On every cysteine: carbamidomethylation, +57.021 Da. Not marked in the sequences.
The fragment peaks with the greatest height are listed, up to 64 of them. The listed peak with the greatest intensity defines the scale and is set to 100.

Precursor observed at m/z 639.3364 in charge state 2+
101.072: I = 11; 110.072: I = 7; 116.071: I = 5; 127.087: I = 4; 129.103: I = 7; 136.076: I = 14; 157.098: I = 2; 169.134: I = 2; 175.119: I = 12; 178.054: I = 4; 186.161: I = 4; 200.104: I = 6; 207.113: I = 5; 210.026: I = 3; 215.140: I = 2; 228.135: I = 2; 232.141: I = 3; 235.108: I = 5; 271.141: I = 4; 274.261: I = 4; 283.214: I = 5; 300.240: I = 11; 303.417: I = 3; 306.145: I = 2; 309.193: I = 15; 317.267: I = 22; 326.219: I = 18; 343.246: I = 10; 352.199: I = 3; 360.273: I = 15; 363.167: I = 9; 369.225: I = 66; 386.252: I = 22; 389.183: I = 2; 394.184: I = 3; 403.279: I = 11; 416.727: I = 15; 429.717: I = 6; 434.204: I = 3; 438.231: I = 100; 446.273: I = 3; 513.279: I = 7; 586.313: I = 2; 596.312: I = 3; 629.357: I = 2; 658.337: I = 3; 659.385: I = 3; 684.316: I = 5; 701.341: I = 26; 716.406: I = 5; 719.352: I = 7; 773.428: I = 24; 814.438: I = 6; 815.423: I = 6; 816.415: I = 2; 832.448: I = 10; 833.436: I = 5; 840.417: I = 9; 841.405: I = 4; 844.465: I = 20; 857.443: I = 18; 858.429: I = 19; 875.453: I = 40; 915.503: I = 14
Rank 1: YAQAAGGGGVTLGR
Conf.: firm
Could also be: none
Cleavages seen: 9 of 13; Protein: Uncharacterized protein (NITINOP_1581, A0A0S4KQ46); Position in protein: 309-322; Taxon: Candidatus Nitrospira; Cleavage: one end was not made by the enzyme; Stretches of unproven order: Y1-A2, G8-V10, T11-L12
Peak identities: Imm-Q at 101.07, Imm-Y at 136.08, y_1 at 175.12, a_2 at 207.11, y_2 at 232.14, b_2 at 235.11, b_3 at 363.17, b_4 at 434.20, y_4 at 446.27, y_12-H2O^2 at 513.28, y_7 at 659.39, y_8 at 716.41, y_9 at 773.43, y_10 at 844.47, y_11 at 915.50

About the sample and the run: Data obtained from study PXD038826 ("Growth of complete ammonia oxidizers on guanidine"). The sample is from Candidatus Nitrospira inopinata. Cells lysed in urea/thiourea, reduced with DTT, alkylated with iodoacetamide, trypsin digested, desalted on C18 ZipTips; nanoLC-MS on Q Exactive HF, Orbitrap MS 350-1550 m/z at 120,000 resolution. Enzyme used for proteolysis: trypsin. Precursors were fragmented using HCD; instrument: Q Exactive HF.